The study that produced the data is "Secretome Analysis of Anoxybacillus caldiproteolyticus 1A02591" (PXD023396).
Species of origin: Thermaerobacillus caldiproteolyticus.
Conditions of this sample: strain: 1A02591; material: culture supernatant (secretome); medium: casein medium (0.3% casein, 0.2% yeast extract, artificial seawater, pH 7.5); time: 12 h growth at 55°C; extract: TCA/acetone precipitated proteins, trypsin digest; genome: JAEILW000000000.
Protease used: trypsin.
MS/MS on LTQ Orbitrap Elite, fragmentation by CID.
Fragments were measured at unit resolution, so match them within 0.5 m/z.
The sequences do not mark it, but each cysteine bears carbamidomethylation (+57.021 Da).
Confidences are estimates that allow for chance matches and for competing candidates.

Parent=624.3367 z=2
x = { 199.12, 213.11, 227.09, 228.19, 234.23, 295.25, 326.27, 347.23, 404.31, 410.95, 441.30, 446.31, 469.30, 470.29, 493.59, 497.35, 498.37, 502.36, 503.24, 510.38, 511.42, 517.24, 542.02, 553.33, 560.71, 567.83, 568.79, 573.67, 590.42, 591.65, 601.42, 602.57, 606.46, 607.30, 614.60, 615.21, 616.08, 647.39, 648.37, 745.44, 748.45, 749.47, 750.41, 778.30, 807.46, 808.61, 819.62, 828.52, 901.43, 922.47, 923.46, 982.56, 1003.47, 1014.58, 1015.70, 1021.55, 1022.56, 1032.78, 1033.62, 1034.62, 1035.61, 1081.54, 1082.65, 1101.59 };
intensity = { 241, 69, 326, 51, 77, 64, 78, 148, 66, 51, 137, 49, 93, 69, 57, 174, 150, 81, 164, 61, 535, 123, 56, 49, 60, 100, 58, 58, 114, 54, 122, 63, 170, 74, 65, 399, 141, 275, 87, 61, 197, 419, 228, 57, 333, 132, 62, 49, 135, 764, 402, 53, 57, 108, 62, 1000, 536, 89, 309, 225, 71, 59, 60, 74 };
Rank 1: LLVDCGSGVLSK
Estimated probability: 99%
Modified residues: only the fixed ones
Monoisotopic mass: 1246.6591 Da
Precursor error: -0.2 ppm
Intensity explained: 65%
Cleavages seen: 11 of 11
Organism: Thermaerobacillus caldiproteolyticus
Neutral mass: 1246.659 Da
Peak annotations:
ion	m/z
a2+	199.12
b2+	227.09
y2+	234.23
b3+	326.27
y3+	347.23
y8++	404.31
b4+	441.30
y4+	446.31
y10-H2O++	502.36
y5+	503.24
y10++	511.42
y11++	567.83
y6+	590.42
b5+	601.42
b5+ isotope	602.57
precursor-H2O++	615.21
y7+	647.39
y7+ isotope	648.37
b7+	745.44
y8+	807.46
y8+ isotope	808.61
b9+	901.43
y9+	922.47
y9+ isotope	923.46
y10-H2O+	1003.47
b10+	1014.58
b10+ isotope	1015.70
y10+	1021.55
y10+ isotope	1022.56
b11+	1101.59